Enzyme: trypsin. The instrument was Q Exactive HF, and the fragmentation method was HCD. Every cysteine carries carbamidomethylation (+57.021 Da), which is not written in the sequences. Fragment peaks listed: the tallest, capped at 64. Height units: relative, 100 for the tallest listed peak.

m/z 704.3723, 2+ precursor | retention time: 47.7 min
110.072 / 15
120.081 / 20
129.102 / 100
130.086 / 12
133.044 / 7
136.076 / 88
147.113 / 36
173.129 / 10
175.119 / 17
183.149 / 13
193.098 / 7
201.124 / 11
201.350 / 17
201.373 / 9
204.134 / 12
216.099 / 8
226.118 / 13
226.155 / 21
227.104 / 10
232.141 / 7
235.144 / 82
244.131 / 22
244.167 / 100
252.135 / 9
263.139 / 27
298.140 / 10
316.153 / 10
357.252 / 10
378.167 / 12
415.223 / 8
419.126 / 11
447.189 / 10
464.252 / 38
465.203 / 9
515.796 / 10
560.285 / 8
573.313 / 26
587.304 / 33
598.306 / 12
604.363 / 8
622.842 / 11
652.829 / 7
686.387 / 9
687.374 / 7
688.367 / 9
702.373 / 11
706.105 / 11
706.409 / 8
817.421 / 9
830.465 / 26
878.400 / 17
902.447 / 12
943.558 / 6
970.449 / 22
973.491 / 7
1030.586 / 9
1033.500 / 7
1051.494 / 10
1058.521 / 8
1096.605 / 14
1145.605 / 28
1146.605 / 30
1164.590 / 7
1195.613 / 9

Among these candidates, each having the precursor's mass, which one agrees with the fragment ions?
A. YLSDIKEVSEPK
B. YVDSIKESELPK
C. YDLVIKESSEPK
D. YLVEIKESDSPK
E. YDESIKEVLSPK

Choice B, YVDSIKESELPK. Ion types: b and y; matched: 4 for A, 16 for B, 4 for C, 4 for D and 4 for E.

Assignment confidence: 0.99
Marked peaks: 147.113 y1 +K, 244.167 y2 +P, 357.252 y3 +L, 702.373 y6 +ESE, 830.465 y7 +K, 943.558 y8 +I, 1030.586 y9 +S, 515.796 y9²⁺, 1145.605 y10 +D, 573.313 y10²⁺, 622.842 y11²⁺ +V, 263.139 b2 +YV, 378.167 b3 +D, 465.203 b4 +S, 1051.494 b9, 1164.590 b10 +L, 129.102 y1-H2O, 130.086 y1-NH3, 226.155 y2-H2O, 447.189 b4-H2O, 560.285 b5-H2O, 688.367 b6-H2O, 817.421 b7-H2O, 1033.500 b9-H2O, 235.144 a2, 173.129 int(SI-CO), 201.124 int(SI), 298.140 int(DSI-H2O), 316.153 int(DSI), 415.223 int(VDSI), 136.076 Imm-Y, 1146.605 y10 13C